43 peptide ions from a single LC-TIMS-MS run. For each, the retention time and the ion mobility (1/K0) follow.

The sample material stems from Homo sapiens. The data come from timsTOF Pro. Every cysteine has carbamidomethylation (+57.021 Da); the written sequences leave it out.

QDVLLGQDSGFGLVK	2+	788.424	72.4	1.046
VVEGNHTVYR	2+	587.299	16.9	0.910
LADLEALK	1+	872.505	46.6	1.132
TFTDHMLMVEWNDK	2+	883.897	68.1	1.096
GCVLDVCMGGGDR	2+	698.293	49.1	0.955
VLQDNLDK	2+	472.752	25.9	0.828
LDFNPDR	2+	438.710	36.0	0.774
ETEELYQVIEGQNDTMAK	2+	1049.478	66.1	1.180
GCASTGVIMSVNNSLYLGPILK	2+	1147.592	90.2	1.252
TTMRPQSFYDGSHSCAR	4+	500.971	29.9	0.866
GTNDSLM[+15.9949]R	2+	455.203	7.2	0.777
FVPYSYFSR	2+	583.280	58.8	0.911
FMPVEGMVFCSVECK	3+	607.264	78.4	0.901
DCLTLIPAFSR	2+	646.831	78.5	0.922
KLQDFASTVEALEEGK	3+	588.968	71.8	0.874
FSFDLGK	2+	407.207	54.9	0.758
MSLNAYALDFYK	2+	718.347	76.7	1.025
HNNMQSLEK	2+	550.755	8.8	0.856
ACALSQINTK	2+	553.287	29.8	0.879
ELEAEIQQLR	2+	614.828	51.8	0.912
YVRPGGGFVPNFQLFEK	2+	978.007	75.3	1.155
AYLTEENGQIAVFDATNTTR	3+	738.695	66.2	1.002
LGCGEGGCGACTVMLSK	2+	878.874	42.9	1.074
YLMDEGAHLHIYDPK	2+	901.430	52.2	1.129
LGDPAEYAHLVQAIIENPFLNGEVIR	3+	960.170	109.1	0.995
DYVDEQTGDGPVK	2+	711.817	35.6	0.976
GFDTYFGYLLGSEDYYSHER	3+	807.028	90.9	0.938
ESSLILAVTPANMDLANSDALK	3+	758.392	88.3	0.904
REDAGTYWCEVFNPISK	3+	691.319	72.8	0.840
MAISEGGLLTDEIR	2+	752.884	68.1	1.012
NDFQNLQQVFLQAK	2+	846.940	78.7	1.076
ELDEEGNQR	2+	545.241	14.2	0.832
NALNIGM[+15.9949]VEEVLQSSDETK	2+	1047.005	77.2	1.184
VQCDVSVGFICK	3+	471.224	52.6	0.772
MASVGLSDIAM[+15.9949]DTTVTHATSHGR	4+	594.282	50.1	0.851
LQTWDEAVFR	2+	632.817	61.7	0.934
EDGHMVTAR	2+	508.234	11.0	0.817
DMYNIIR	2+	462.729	51.7	0.818
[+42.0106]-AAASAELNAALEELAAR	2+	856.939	72.2	1.092
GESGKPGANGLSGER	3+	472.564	15.6	0.785
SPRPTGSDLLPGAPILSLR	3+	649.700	73.9	0.841
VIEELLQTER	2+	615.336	52.9	0.927
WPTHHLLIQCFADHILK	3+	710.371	69.8	0.960